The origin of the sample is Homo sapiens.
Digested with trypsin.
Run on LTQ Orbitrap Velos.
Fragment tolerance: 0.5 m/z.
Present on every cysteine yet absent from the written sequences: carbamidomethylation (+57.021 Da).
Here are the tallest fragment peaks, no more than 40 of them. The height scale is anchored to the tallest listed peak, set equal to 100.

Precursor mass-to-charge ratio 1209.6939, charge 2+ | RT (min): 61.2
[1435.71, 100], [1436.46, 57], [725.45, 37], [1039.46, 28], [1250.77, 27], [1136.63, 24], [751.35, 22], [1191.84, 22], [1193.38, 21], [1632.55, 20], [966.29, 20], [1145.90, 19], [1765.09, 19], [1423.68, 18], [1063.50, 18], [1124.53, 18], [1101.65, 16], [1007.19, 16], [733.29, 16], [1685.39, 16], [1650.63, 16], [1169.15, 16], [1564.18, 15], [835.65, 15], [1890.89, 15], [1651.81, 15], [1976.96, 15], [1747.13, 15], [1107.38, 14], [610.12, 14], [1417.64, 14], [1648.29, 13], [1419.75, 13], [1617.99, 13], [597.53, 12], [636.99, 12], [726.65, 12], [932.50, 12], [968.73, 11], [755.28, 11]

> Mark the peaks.
y6 at 725.45, y10 at 1124.53, y13 +PLT at 1435.71, y15 +SQ at 1650.63, y18 +NVL at 1976.96, y19^2+ +T at 1039.46, b11 at 1193.38, b21^2+ at 1136.63, y10-NH3 at 1107.38, y13-H2O at 1417.64, b7-NH3 at 751.35, b9-NH3 at 966.29, b10-NH3 at 1063.50, y6 isotope at 726.65, y15 isotope at 1651.81

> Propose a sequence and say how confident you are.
{"LQVTNVLSQPLTQATVKLEHAK": "99%"}

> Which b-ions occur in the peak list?
b11 and b21.

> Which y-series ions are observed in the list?
y6, y10, y13, y15, y18 and y19.

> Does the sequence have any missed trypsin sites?
Missed after K17; count 1.

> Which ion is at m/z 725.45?
The ion y6 gives the peak at m/z 725.45; it corresponds to the last 6 residues (KLEHAK), charge 1+.